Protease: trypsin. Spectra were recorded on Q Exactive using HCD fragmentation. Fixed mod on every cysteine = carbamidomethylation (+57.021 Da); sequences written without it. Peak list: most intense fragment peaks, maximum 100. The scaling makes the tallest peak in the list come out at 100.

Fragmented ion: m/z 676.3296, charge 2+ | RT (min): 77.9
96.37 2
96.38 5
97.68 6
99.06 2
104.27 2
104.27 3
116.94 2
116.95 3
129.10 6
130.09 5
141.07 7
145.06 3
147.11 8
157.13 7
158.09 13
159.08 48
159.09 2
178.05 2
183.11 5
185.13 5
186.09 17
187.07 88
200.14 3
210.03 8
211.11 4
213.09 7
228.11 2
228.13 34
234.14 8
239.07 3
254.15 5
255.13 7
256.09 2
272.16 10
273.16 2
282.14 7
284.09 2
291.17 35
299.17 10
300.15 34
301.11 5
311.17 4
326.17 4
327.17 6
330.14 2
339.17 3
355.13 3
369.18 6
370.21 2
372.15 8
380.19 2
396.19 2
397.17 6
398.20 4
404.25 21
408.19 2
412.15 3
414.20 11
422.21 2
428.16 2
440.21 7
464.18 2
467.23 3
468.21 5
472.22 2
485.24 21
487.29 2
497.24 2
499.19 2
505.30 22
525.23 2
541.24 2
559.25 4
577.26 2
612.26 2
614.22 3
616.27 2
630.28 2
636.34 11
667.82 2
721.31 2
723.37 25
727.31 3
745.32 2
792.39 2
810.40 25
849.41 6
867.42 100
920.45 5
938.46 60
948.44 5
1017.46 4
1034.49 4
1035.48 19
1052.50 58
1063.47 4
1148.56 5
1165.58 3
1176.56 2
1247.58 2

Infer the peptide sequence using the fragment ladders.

The precursor m/z of 676.3296 at charge 2+ translates to a neutral mass of 1350.645 Da.

With water plus a proton (19.018) as the starting point, the y ladder from the C-terminus reads:
y1 147.11: +128.09 = K
y2 234.14: +87.03 = S
y3 291.17: +57.03 = G
y4 404.25: +113.08 = L/I
y5 505.30: +101.05 = T
y6 636.34: +131.04 = M
y7 723.37: +87.03 = S
y8 810.40: +87.03 = S
y9 867.42: +57.02 = G
y10 938.46: +71.04 = A
y11 1052.50: +114.04 = N
y12 1165.58: +113.08 = L/I
What is left from the last y ion to MH+: 186.07 = maybe W, or A + D, or E + G; order not shown

b series, read from the N-terminus, beginning at a proton (1.007):
b 187.07: +186.06 = maybe W, or A + D, or E + G; order not shown
b 300.15: +113.08 = L/I
b 414.20: +114.05 = N
b 485.24: +71.04 = A

What the steps support is {186.06}LNAGSSMTLGSK; they leave the rest open. L stands for leucine or isoleucine, which have the same mass.

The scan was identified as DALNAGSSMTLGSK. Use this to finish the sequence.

186.06: DA, 186.064 by calculation
The whole peptide comes to 1350.645 Da, against 1350.645 measured.

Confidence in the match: near certain, 99%
Ions assigned:
147.11  y1
234.14  y2
291.17  y3
404.25  y4
505.30  y5
636.34  y6
723.37  y7
810.40  y8
867.42  y9
938.46  y10
1052.50  y11
1165.58  y12
187.07  b2
300.15  b3
414.20  b4
485.24  b5
129.10  y1-H2O
130.09  y1-NH3
273.16  y3-H2O
487.29  y5-H2O
792.39  y8-H2O
849.41  y9-H2O
920.45  y10-H2O
1034.49  y11-H2O
1035.48  y11-NH3
1148.56  y12-NH3
282.14  b3-H2O
396.19  b4-H2O
397.17  b4-NH3
467.23  b5-H2O
468.21  b5-NH3
525.23  b6-NH3
612.26  b7-NH3
159.08  a2
272.16  a3
667.82  prec-NH3++
145.06  int. GS
157.13  int. AL-CO
158.09  int. NA-CO
185.13  int. AL
186.09  int. NA
200.14  int. LN-CO
228.13  int. LN
299.17  int. ALN
330.14  int. NAGS
370.21  int. ALNA